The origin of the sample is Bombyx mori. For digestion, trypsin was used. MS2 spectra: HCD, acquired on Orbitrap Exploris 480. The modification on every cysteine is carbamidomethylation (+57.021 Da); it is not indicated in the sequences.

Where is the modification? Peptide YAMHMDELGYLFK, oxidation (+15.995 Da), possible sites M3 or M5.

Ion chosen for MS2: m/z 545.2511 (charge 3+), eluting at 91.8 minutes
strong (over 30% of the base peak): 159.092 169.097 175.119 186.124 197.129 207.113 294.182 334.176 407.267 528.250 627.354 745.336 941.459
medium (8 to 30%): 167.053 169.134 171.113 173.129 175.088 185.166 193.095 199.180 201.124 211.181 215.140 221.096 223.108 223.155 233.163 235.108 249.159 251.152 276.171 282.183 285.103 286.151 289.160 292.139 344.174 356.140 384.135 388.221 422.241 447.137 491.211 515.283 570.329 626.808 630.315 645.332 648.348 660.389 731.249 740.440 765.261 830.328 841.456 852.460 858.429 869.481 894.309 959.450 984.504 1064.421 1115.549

The site of modification is M3; the peptide is YAM[Oxidation]HMDELGYLFK. y10^2 at 626.808 and y9 at 1115.549 will fit M3 but will not fit M5.

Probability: 98%
Fragment assignments:
ion	m/z
a2	207.11
b2	235.11
y2-H2O	276.17
y2	294.18
internal LGY	334.18
internal AM[Oxidation]H	356.14
internal HMD	384.14
y3	407.27
y4	570.33
y10^2	626.81
y5	627.35
y6	740.44
y7-NH3	852.46
y7	869.48
b7	894.31
y8	984.50
b9	1064.42
y9	1115.55